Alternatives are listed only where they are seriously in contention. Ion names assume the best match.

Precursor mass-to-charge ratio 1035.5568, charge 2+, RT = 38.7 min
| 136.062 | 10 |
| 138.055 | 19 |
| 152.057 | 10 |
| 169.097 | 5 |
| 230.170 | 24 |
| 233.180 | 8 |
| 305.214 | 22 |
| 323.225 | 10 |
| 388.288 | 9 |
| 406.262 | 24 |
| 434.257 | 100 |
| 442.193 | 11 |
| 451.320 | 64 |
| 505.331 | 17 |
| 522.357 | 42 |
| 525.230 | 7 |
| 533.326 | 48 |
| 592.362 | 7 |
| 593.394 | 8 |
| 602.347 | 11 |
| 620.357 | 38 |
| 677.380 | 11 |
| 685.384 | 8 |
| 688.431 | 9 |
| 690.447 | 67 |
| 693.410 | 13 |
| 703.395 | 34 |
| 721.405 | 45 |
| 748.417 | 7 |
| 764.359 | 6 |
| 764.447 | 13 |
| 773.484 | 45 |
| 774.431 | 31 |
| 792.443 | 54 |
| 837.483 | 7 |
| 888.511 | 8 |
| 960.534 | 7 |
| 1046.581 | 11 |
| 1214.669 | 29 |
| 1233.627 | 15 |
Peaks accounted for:
451.320,y1 +K(+304.21)
522.357,y2 +A
593.394,y3 +A
690.447,y4 +P
837.483,y5 +M(+15.99)
434.257,b1 +(+304.21)-E
533.326,b2 +V
620.357,b3 +S
721.405,b4 +T
792.443,b5 +A
960.534,b7 +PA
1233.627,b10 +GTD
773.484,y5-CH4SO
888.511,y6-CH4SO
1046.581,y8-CH4SO
1214.669,y10-CH4SO
602.347,b3-H2O
703.395,b4-H2O
774.431,b5-H2O
406.262,a1
505.331,a2
592.362,a3
693.410,a4
764.447,a5
169.097,internal AP
442.193,internal PAGTD
305.214,tag ion
Top hit: (+304.21)-EVSTAPAGTDM(+15.99)PAAK(+304.21) 99%
Formula: C76[13C]14H150N18[15N]4O30S | Precursor mass error: +1.5 ppm | Bonds covered: 11 of 14 | Protein: Polycomb protein EED (Eed, Q921E6) | Species: Mus musculus | Measured neutral mass: 2069.099 Da | Residues the ladder does not order: P6-A7, G8-D10

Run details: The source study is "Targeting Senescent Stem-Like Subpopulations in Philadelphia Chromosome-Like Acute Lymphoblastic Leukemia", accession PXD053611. Biological source: Mus musculus. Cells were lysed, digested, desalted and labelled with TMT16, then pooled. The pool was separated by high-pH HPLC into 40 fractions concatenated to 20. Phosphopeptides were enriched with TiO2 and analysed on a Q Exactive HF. Recorded for this sample: run type: fraction series; material: leukemia cells from xenograft; health: CRLF2-rearranged Ph-like B-cell acute lymphoblastic leukemia; treatment: ruxolitinib in vivo; extract: TiO2 phosphopeptide enrichment; mixed channels: ruxolitinib 0, 3, 7, 28, 56 days in two xenograft models; fraction: 19. Digest: trypsin. Fragment spectra were generated by HCD and measured on Q Exactive HF.